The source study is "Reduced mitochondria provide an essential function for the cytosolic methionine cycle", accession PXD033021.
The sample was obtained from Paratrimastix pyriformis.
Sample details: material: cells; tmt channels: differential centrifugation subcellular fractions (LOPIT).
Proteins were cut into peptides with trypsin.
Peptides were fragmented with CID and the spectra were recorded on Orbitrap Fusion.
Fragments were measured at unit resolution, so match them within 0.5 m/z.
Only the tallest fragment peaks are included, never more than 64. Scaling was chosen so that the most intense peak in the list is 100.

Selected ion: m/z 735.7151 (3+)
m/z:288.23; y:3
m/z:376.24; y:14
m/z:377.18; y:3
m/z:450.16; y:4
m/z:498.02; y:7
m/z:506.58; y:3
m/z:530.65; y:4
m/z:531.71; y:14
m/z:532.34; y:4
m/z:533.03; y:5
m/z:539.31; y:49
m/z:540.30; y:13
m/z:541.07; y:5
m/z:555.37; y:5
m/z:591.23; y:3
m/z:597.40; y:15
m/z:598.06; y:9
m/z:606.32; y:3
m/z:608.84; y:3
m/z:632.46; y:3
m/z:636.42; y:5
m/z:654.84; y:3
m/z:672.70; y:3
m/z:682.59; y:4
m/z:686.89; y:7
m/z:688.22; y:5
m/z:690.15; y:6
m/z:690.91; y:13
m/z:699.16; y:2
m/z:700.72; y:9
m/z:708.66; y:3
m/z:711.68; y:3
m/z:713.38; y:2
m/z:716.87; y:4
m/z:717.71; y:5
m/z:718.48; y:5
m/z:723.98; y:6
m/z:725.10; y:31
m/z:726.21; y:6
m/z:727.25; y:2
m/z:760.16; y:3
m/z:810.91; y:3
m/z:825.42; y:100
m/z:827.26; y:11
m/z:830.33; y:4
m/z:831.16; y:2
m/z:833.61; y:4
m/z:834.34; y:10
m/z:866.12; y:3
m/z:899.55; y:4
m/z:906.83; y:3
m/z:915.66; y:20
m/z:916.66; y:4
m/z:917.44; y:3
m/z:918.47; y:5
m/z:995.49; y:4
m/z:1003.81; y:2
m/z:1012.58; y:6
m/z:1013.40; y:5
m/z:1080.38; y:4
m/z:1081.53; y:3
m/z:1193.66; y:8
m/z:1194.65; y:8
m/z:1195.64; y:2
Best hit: [TMT6plex]-N[Deamidated]DDAALSYLWTWYK[TMT6plex] (prob. 0.95)
PTMs: a TMT 6/10/11-plex tag on the N-terminus, deamidation on N1 and a TMT 6/10/11-plex tag on K14
Precursor error: +1.8 ppm
Share of listed intensity explained: 40%
Protein: WKF domain-containing protein (PAPYR_8947, A0ABQ8U9K5)
Protein's organism: Paratrimastix pyriformis
Residues whose order the peaks leave open: N1-L6, S7-Y8, W10-T11
Interpreted peaks: 376.24 is y1, 377.18 is y1 isotope, 531.71 is b8-H2O++, 539.31 is y2, 540.30 is y2 isotope, 597.40 is b9++, 725.10 is y3, 726.21 is y3 isotope, 830.33 is b6, 831.16 is b6 isotope, 834.34 is b12++, 915.66 is b13++, 1012.58 is y5, 1013.40 is y5 isotope, 1080.38 is b8, 1081.53 is b8 isotope, 1193.66 is b9